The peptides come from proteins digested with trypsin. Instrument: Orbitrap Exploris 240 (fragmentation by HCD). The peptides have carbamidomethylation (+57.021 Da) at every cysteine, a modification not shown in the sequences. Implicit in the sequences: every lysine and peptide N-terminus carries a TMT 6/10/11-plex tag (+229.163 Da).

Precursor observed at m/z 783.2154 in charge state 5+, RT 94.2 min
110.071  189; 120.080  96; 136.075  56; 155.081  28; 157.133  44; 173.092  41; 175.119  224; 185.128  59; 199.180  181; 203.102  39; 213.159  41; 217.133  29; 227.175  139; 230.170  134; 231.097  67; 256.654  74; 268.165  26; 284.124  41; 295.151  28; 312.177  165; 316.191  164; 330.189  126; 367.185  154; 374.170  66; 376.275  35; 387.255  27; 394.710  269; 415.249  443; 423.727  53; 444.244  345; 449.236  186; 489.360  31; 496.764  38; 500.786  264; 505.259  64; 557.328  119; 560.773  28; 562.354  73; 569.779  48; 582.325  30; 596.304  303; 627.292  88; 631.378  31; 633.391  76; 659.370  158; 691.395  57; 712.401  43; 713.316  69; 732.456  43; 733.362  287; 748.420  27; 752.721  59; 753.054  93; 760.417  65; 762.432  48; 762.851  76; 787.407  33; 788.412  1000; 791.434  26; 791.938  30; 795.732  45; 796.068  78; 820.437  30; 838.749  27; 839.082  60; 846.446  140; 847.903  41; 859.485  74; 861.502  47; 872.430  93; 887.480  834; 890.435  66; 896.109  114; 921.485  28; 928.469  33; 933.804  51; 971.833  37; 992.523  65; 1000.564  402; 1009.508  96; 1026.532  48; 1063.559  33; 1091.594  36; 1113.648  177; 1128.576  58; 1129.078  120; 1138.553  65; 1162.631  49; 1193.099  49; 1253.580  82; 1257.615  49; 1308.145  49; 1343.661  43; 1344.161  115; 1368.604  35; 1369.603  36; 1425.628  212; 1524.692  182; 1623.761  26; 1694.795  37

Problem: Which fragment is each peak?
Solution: 175.12 is y1 +R | 312.18 is y2 +H | 449.24 is y3 +H | 596.30 is y4 +F | 733.36 is y5 +H | 367.19 is y5++ | 846.45 is y6 +L | 423.73 is y6++ | 1009.51 is y7 +Y | 505.26 is y7++ | 1138.55 is y8 +E | 569.78 is y8++ | 1253.58 is y9 +D | 627.29 is y9++ | 1368.60 is y10 +D | 1425.63 is y11 +G | 713.32 is y11++ | 1524.69 is y12 +V | 762.85 is y12++ | 1623.76 is y13 +V | 1694.80 is y14 +A | 847.90 is y14++ | 1026.53 is y15++ +K | 1128.58 is y17++ +GF | 752.72 is y17+++ | 1193.10 is y18++ +E | 795.73 is y18+++ | 1257.62 is y19++ +E | 838.75 is y19+++ | 1308.15 is y20++ +T | 872.43 is y20+++ | 1343.66 is y21++ +A | 896.11 is y21+++ | 933.80 is y22+++ +I | 415.25 is b2 +GQ | 659.37 is b4 +PF | 788.41 is b5 +E | 887.48 is b6 +V | 1000.56 is b7 +L | 1113.65 is b8 +L | 295.15 is y2-NH3 | 560.77 is y8-H2O++ | 387.26 is a2 | 631.38 is a4 | 760.42 is a5 | 859.49 is a6 | 155.08 is int. AT-H2O | 157.13 is int. IA-CO | 173.09 is int. AT | 185.13 is int. IA | 199.18 is int. LL-CO | 203.10 is int. TE-CO | 213.16 is int. VL | 227.18 is int. LL | 231.10 is int. TE | 374.17 is int. PFE | 562.35 is int. GFK | 633.39 is int. GFKA | 691.40 is int. EGFK | 110.07 is immonium H | 120.08 is immonium F | 136.08 is immonium Y | 230.17 is whole tag | 753.05 is y17+++ isotope | 796.07 is y18+++ isotope | 839.08 is y19+++ isotope | 1129.08 is y17++ isotope | 1344.16 is y21++ isotope | 1369.60 is y10 isotope

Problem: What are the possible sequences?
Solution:
- GQPFEVLLIATEEGFKAVVGDDEYLHFHHR [99%]

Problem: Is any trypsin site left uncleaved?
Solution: 1; cleavage was missed after K16.

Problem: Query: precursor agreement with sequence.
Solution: Expected m/z 783.2155; deviation -0.1 ppm.